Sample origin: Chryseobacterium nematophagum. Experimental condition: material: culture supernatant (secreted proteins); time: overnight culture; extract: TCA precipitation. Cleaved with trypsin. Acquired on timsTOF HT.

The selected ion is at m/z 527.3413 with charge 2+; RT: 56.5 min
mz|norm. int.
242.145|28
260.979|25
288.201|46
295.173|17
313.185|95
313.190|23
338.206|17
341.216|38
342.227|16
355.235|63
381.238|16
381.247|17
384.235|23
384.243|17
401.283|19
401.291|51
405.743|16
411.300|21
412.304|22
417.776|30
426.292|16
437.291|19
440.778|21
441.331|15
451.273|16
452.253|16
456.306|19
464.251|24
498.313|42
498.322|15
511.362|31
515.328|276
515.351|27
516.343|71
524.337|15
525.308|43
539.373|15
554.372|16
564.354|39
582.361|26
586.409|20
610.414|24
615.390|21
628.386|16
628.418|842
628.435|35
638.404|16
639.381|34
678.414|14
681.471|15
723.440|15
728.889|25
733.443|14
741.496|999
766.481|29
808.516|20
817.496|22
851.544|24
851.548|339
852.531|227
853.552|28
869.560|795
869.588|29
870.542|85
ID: ALQLLNLLR
ID confidence: 0.99
Also possible: none close
PTMs: none | Chemical formula: C48H88N14O12 | Precursor mass error: -2.4 ppm | Cleavages seen: 6 of 8 | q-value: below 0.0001 | Order not fixed by the main ion series: A1-L2, L8-R9
Assignments: 288.201 = y2 +LR, 401.283 = y3 +L, 515.328 = y4 +N, 628.418 = y5 +L, 741.496 = y6 +L, 869.560 = y7 +Q, 313.185 = b3 +ALQ, 766.481 = b7, 852.531 = y7-NH3, 295.173 = b3-H2O, 341.216 = internal LLN, 355.235 = internal LQL